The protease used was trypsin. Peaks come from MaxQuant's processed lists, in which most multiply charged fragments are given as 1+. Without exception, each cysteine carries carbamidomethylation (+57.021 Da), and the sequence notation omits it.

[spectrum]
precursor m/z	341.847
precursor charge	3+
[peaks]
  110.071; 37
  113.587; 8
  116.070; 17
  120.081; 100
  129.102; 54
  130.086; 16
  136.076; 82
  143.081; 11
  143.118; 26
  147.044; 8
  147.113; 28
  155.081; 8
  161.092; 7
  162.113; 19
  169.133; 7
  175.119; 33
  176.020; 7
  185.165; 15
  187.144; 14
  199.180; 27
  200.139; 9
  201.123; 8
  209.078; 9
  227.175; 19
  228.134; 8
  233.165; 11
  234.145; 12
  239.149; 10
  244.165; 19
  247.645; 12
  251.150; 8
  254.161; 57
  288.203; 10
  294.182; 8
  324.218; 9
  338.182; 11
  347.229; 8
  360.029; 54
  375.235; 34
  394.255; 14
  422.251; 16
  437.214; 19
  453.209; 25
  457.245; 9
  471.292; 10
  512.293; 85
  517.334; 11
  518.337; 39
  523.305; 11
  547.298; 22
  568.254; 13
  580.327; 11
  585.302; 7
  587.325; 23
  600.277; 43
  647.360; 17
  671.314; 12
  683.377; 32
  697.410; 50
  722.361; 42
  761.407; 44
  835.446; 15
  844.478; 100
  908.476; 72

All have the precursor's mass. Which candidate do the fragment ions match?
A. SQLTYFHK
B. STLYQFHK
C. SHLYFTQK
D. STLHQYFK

D = STLHQYFK. A count of matched b and y ions gives 1 for A, 3 for B, 2 for C and 6 for D.

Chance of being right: 99%
Marked peaks: immonium H at 110.071; immonium F at 120.081; y1-18 at 129.102; y1-17 at 130.086; immonium Y at 136.076; y1 at 147.113; a2 at 161.092; y2 at 294.182; y3 at 457.245; y4 at 585.302; y5 at 722.361; y6 at 835.446